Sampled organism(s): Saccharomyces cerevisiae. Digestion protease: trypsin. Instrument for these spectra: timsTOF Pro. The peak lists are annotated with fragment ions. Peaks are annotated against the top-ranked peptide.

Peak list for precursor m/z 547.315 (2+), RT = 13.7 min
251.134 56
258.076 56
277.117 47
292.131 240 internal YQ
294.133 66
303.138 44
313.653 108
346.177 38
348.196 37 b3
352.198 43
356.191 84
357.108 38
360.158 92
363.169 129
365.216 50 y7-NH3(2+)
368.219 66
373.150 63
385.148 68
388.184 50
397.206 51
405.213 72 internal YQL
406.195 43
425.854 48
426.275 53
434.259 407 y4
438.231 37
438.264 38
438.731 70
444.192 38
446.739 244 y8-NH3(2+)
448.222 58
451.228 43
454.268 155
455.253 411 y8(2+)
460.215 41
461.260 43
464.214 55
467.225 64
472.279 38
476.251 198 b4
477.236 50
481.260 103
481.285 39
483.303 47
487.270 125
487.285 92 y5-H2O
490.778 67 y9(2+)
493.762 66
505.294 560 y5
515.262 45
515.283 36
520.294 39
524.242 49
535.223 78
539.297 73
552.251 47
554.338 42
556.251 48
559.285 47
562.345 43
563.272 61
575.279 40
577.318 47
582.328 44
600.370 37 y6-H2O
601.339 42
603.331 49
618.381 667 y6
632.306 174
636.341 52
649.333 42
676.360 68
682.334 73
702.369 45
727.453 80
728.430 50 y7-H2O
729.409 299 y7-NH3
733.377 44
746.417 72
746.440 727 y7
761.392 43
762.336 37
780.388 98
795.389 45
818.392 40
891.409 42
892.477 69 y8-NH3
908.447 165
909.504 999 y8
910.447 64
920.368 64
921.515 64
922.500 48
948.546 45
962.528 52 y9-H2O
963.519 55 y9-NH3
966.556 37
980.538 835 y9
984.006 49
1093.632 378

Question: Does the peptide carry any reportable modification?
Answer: No modification to report.

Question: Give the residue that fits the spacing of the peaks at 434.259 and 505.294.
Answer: The peaks are 71.035 apart, matching alanine (A) with residue mass 71.037.

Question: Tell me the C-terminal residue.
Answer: The residue is lysine (K).

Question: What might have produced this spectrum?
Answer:
  IAYQLATSVK, secure, 99%

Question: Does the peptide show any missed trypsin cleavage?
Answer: The peptide contains none.